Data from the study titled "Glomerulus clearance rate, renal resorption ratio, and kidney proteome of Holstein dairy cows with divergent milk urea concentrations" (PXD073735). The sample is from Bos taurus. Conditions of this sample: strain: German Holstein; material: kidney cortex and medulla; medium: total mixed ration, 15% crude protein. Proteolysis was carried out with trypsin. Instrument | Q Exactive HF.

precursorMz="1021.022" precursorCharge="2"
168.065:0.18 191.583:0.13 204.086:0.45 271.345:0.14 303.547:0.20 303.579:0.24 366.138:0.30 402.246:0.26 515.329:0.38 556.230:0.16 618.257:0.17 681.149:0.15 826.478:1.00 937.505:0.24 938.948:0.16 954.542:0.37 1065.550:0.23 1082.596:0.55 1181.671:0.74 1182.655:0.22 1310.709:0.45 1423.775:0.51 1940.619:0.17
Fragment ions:
  402.25 y4
  515.33 y5
  618.26 b6
  826.48 y8
  937.51 y9-NH3
  954.54 y9
  1082.60 y10
  1181.67 y11
  1310.71 y12
Possible peptides:
  GC[+71.0371]TGDLLEVQQPVDLGGLR (confidence 90%)
Modified residues: propionamide on C2; Chemical formula: C86H145N25O30S; Monoisotopic mass: 2040.0310 Da; Intensity explained: 56%; Backbone bonds with an ion: 8 of 18; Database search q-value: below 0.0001; Species: Bos taurus; Precursor neutral mass: 2040.029 Da